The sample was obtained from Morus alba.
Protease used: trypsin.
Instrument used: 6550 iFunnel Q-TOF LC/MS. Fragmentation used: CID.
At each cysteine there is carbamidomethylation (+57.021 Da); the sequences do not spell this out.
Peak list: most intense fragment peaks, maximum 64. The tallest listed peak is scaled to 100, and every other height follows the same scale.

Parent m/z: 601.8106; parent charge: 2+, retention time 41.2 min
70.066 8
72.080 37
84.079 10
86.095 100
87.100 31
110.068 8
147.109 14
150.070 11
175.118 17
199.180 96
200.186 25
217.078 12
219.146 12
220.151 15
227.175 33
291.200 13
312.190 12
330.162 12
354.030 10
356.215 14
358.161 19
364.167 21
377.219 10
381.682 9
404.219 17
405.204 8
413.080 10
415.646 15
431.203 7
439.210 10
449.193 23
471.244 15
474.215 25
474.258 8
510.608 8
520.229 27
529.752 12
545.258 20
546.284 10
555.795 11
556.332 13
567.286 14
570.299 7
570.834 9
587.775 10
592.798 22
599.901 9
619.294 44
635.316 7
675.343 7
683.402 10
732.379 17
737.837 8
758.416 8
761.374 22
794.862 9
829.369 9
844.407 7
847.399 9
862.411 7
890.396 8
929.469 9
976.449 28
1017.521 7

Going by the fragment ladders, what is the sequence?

Since the precursor at m/z 601.8106 has charge 2+, its neutral mass is 1201.607 Da.

y ions in order from the C-terminus, measured from water plus a proton (19.018):
y1 175.118: +156.100 = R
y3 449.193: +274.075 = perhaps C(+57.02) + N (order unknown)
y4 520.229: +71.036 = A
y5 619.294: +99.065 = V
y6 732.379: +113.085 = L/I
y7 847.399: +115.020 = D
y8 976.449: +129.050 = E
From the final y ion to the full peptide (MH+): 226.16 = maybe L/I + L/I

From the N-terminus, the b series, with one proton (1.007) as its origin:
b2 227.175: +226.168 = maybe L/I + L/I
b3 356.215: +129.040 = E
b4 471.244: +115.029 = D
b6 683.402: +212.158 = perhaps L/I + V (order unknown)

That gives <gap 226.168>EDLVA<gap 274.075>R; these steps do not settle the rest. L = Leu or Ile.

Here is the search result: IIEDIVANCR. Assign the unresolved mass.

Gap 226.168 -> II (226.168)
Gap 274.075 -> NC[Carbamidomethyl] (274.074)
Peptide mass: 1201.613 Da (calculated).

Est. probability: 99%
Peak annotations:
* 86.095 = imm. L/I
* 199.180 = a2
* 619.294 = y5
* 72.080 = imm. V
* 227.175 = b2
* 976.449 = y8
* 520.229 = y4
* 449.193 = y3
* 592.798 = p-H2O++
* 358.161 = IED internal
* 732.379 = y6
* 175.118 = y1
* 471.244 = b4
* 356.215 = b3
* 683.402 = b6
* 847.399 = y7